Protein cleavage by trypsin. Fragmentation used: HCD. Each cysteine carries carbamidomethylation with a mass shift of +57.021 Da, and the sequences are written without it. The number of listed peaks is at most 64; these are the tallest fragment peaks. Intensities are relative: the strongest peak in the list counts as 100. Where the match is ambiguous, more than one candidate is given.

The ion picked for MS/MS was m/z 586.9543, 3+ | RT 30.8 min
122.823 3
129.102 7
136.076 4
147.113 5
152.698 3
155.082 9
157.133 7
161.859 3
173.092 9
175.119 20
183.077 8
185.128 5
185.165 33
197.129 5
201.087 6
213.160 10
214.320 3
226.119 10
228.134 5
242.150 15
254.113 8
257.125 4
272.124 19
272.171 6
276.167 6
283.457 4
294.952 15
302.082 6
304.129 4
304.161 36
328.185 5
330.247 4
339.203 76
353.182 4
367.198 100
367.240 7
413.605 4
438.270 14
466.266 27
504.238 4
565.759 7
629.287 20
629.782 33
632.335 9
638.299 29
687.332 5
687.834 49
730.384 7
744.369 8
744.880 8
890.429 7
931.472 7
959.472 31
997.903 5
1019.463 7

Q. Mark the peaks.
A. 157.13 -> internal AL-CO, 173.09 -> a2, 175.12 -> y1, 183.08 -> b2-H2O, 185.13 -> internal AL, 185.17 -> internal LV-CO, 201.09 -> b2, 213.16 -> internal LV, 228.13 -> internal VQ, 254.11 -> b3-H2O, 257.13 -> internal QQ, 272.12 -> b3, 304.16 -> y2, 367.20 -> b4-H2O, 466.27 -> b5-H2O, 504.24 -> y4, 629.29 -> y10-H2O 2+, 629.78 -> y10-NH3 2+, 632.34 -> y5, 638.30 -> y10 2+, 687.83 -> y11 2+, 744.37 -> y12 2+, 890.43 -> y7, 1019.46 -> y8

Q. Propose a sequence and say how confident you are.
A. EAALVQQEEEKAEQ[Deamidated]R
How sure: 99%

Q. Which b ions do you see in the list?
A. b2 and b3.